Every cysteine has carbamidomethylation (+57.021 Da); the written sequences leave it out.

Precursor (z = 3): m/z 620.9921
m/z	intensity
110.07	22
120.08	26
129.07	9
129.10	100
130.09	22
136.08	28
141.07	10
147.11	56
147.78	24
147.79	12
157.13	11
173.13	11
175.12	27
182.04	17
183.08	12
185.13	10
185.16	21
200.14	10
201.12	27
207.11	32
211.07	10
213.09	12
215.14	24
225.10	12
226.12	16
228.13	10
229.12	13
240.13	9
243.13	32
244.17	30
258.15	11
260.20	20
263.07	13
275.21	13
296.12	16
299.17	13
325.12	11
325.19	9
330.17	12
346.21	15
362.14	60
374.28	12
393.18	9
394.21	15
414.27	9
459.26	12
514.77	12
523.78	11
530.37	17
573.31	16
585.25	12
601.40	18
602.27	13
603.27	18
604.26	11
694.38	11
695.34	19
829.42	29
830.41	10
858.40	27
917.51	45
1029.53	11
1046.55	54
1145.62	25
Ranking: none found

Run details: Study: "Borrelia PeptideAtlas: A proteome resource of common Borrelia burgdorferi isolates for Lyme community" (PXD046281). Sample species: Borreliella burgdorferi. Recorded for this sample: run type: fraction series; strain: B31-5A4; extract: total proteome, high pH reversed-phase fractionation; fraction: fraction 8.